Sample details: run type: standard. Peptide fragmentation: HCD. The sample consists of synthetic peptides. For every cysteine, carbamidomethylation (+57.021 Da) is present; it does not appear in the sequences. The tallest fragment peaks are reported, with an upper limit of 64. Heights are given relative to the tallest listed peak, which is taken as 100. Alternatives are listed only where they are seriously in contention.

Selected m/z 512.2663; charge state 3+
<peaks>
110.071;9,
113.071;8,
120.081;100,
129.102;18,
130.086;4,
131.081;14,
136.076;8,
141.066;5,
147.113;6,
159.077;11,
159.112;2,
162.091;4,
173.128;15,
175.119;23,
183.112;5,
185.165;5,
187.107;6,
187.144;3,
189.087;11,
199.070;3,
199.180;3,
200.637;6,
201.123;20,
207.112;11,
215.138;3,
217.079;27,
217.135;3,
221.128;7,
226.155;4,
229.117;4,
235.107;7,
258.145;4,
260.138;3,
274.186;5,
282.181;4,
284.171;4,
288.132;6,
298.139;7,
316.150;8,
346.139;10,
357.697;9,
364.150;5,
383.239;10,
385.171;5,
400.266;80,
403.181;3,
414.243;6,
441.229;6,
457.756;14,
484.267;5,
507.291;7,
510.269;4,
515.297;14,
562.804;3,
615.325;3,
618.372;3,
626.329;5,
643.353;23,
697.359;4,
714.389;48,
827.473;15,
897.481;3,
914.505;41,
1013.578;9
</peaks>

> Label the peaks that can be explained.
175.119 [y1 +R]; 400.266 [y3 +PK]; 200.637 [y3^2]; 515.297 [y4 +D]; 643.353 [y5 +Q]; 714.389 [y6 +A]; 357.697 [y6^2]; 827.473 [y7 +L]; 414.243 [y7^2]; 914.505 [y8 +S]; 457.756 [y8^2]; 1013.578 [y9 +V]; 507.291 [y9^2]; 615.325 [y11^2 +SE]; 159.077 [b2 +GT]; 383.239 [y3-NH3]; 626.329 [y5-NH3]; 697.359 [y6-NH3]; 897.481 [y8-NH3]; 562.804 [y10-H2O^2]; 141.066 [b2-H2O]; 288.132 [b3-H2O]; 131.081 [a2]; 159.112 [internal VS-CO]; 173.128 [internal SL-CO]; 183.112 [internal SL-H2O]; 187.107 [internal VS]; 201.123 [internal SL]; 207.112 [internal FS-CO]; 226.155 [internal PK]; 229.117 [internal EV]; 235.107 [internal FS]; 298.139 [internal SEV-H2O]; 316.150 [internal SEV]; 346.139 [internal FSE-H2O]; 364.150 [internal FSE]; 403.181 [internal SEVS]; 120.081 [F immonium]

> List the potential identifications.
GTFSEVSLAQDPKR
Probability correct: 0.99
Also possible: none found

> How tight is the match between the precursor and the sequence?
The theoretical value, m/z 512.2669, yields a relative error of -1.1 ppm.

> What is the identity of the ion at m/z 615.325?
For m/z 615.325, the assignment is y11^2: the last 11 residues (SEVSLAQDPKR), charge 2+.

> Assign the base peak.
m/z 120.081 is labelled F immonium, which refers to the immonium ion of phenylalanine.

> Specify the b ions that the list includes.
b2.